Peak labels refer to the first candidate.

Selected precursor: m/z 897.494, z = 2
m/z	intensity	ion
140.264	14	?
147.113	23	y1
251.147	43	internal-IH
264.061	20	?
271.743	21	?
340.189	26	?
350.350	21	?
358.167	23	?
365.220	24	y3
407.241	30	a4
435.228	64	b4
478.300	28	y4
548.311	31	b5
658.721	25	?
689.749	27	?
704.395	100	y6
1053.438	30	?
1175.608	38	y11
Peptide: SPIHLAGLSDVPEIFAK, fairly high
Calculated mass: 1792.9723 Da
Cleavages seen: 7 of 16
Protein: Alcohol dehydrogenase 5 (ADH5, P38113)
Neutral mass: 1792.973 Da
Residues the ladder does not order: S1-H4, G7-V11, P12-E13, F15-A16

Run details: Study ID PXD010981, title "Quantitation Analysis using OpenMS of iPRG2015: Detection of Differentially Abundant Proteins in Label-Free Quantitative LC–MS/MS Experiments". Organism(s): Saccharomyces cerevisiae. Recorded for this sample: strain: S288c (ATCC 204508); material: tryptic digest of whole cells with spiked-in protein digests; spike-in mixture: sample 1. Protease used: trypsin. Mass spectrometer Q Exactive, fragmentation HCD.